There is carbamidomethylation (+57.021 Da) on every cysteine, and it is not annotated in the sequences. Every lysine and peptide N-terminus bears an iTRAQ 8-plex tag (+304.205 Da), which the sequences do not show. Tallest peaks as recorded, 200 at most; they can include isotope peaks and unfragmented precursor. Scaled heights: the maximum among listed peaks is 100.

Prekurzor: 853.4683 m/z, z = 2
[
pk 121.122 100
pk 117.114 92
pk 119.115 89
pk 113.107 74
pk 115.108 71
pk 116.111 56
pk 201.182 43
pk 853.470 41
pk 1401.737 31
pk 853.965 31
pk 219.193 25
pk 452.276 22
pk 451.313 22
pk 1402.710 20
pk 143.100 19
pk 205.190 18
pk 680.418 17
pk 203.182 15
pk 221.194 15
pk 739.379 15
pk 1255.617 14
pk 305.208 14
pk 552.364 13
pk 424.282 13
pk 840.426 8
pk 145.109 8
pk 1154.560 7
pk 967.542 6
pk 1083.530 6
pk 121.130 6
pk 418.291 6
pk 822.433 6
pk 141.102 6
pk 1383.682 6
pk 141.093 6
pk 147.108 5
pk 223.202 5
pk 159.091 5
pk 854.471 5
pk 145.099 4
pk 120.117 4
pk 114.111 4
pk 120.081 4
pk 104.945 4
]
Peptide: FGTETWGATK
Probability correct: 99%
Chemical formula: C64[13C]14H120N18[15N]2O22; Calculated monoisotopic mass: 1704.9296 Da; Precursor mass error: -4.5 ppm; Bonds covered: 7 of 9; Protein's organism: Ctenopharyngodon idella; Precursor neutral mass: 1704.922 Da; Order not fixed by the main ion series: G2-E4
Marked peaks:
ion	m/z
tag reporter	121.122
tag reporter	117.114
tag reporter	119.115
tag reporter	113.107
tag reporter	115.108
tag reporter	116.111
b1	452.276
y1	451.313
y4	680.418
b4	739.379
b9	1255.617
whole tag	305.208
y2	552.364
a1	424.282
b5	840.426
b8	1154.560
y6	967.542
b7	1083.530
b5-H2O	822.433
immonium W	159.091
tag reporter	120.117
tag reporter	114.111

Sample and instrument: Digested with trypsin. Analysis was carried out on Q Exactive.